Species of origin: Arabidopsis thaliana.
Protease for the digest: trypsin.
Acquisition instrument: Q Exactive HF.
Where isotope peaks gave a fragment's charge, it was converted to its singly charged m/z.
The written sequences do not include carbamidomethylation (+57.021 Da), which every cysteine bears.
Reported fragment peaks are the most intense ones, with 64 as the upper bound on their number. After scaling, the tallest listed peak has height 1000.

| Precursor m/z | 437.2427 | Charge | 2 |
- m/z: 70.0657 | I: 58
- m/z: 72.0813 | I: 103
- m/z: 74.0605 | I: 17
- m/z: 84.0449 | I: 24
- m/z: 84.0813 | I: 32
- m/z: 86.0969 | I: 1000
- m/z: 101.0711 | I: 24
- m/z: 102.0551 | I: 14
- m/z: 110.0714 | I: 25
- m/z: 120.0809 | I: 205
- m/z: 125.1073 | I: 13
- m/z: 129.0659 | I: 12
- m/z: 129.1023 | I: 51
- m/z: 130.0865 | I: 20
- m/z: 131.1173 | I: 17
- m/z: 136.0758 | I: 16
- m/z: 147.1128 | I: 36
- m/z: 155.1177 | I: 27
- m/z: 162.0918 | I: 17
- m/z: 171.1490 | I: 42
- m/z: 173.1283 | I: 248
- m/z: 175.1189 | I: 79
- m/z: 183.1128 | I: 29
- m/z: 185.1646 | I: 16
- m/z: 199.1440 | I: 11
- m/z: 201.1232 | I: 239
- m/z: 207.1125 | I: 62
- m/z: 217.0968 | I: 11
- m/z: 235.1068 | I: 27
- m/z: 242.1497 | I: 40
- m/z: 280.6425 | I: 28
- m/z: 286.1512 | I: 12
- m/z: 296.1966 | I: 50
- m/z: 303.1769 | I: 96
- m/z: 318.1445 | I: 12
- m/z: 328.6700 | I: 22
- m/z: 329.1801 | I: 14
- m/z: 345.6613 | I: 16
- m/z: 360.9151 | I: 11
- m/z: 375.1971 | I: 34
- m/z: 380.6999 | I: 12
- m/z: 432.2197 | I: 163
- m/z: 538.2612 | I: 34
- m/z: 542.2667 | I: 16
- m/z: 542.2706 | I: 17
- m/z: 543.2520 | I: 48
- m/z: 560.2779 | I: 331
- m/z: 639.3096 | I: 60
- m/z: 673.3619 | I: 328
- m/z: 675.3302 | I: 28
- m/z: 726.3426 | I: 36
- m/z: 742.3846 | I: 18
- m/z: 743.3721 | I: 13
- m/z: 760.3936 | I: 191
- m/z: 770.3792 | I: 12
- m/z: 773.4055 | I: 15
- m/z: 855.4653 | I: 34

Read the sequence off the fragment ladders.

The uncharged mass of the precursor at m/z 437.2427 (2+) is 872.471 Da.

With water plus a proton (19.018) as the starting point, the y ladder from the C-terminus reads:
y1 175.1189: +156.1011 = R
y2 303.1769: +128.0580 = Q
y3 432.2197: +129.0428 = E
y4 560.2779: +128.0582 = Q
y5 673.3619: +113.0840 = L/I
y6 760.3936: +87.0317 = S
From: last y ion; to: whole peptide (MH+); difference: 113.08 = L/I

The matched peptide reads LSIQEQR and has a calculated mass of 872.472 Da. The ladders do not distinguish L from I.

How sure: 99%
Assigned peaks: Imm-E-H2O 84.0449, Imm-L/I 86.0969, Imm-Q 101.0711, Imm-E 102.0551, a2 173.1283, y1 175.1189, b2-H2O 183.1128, b2 201.1232, internal IQ 242.1497, y4²⁺ 280.6425, y2-NH3 286.1512, b3-H2O 296.1966, y2 303.1769, y5-NH3²⁺ 328.6700, internal SIQ 329.1801, y6²⁺ 380.6999, y3 432.2197, y4-H2O 542.2667, y4-NH3 543.2520, y4 560.2779, y5 673.3619, y6-H2O 742.3846, y6-NH3 743.3721, y6 760.3936